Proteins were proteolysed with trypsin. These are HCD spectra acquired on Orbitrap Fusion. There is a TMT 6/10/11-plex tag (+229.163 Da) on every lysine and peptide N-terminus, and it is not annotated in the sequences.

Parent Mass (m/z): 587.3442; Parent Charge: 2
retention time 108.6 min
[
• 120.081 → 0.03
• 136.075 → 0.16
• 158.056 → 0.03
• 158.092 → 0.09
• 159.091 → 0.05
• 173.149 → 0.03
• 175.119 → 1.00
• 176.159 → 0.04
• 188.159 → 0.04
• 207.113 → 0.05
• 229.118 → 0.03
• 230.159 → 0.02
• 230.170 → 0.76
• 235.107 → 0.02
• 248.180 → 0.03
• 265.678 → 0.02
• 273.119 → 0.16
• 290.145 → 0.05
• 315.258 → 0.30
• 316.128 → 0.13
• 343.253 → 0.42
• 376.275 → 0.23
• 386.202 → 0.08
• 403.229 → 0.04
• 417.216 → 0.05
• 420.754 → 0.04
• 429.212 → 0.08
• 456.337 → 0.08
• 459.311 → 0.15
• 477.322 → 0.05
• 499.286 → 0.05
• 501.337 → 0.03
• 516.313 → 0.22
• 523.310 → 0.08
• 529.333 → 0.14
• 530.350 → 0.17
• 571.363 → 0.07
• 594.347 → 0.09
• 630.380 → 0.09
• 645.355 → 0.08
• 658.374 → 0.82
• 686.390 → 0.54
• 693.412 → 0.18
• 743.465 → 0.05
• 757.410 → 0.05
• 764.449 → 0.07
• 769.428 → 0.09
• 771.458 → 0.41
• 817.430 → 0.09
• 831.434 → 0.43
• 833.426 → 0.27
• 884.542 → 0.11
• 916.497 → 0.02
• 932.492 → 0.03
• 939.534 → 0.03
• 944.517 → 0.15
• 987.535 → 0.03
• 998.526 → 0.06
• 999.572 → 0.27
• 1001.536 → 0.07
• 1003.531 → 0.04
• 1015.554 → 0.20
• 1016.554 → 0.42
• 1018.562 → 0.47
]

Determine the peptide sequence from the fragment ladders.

The uncharged mass of the precursor at m/z 587.3442 (2+) is 1172.674 Da.

y fragments, read from the C-terminus, starting with one water and one proton (19.018):
y1 175.119: +156.101 = R
y2 290.145: +115.026 = D
y3 403.229: +113.084 = L/I
y4 516.313: +113.084 = L/I
y5 645.355: +129.042 = E
y6 831.434: +186.079 = W
The last y ion falls 342.25 short of MH+, which corresponds to L/I with the terminal +229.16

b series | from N-terminus | start H+ (1.007):
b1 343.253: +342.246 = L/I with the terminal +229.16
b2 529.333: +186.080 = W
b3 658.374: +129.041 = E
b4 771.458: +113.084 = L/I
b5 884.542: +113.084 = L/I
b6 999.572: +115.030 = D
Last b ion to whole peptide (MH+, less water): 156.10 = R

The peptide matched here is IWEILDR; its mass is calculated as 1172.676 Da. The steps do not tell L from I, so the letters chosen there are not shown by the ladders.

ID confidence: 99%
Annotation: y1 = 175.12; y2 = 290.15; y3 = 403.23; y4 = 516.31; y5 = 645.36; y6 = 831.43; b1 = 343.25; b2 = 529.33; b3 = 658.37; b4 = 771.46; b5 = 884.54; b6 = 999.57; y1-NH3 = 158.09; y2-NH3 = 273.12; y3-NH3 = 386.20; y4-NH3 = 499.29; a1 = 315.26; a2 = 501.34; a3 = 630.38; a4 = 743.47; int LD = 229.12; int WE = 316.13; int WEI = 429.21; Imm-W = 159.09; intact tag = 230.17